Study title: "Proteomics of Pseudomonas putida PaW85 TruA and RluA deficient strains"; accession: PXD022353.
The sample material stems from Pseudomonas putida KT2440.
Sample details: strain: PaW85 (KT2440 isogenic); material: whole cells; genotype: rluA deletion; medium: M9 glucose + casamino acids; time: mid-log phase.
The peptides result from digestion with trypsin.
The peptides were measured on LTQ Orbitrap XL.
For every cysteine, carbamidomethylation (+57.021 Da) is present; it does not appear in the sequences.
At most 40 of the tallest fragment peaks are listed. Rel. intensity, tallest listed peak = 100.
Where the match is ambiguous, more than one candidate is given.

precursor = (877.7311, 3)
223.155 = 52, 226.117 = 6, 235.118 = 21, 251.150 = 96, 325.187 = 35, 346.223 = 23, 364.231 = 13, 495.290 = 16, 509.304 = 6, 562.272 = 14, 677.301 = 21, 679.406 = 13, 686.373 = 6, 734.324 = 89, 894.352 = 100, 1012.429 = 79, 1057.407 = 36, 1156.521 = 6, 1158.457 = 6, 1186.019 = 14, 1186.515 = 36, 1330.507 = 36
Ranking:
1) GLPGAVIALGDSSYGDTYCGGGEQMR | medium, 65%
2) GLPGAVLALGDSSYGDTYCGGGEQMR | very low, 25%
Leucine and isoleucine cannot be told apart here.
Explained peaks, taking the likeliest candidate: 226.117 [internal PGA], 325.187 [b4], 495.290 [b6], 509.304 [internal PGAVIA], 677.301 [y6], 679.406 [b8], 734.324 [y7], 894.352 [y8], 1057.407 [y9], 1158.457 [y10], 1330.507 [y12]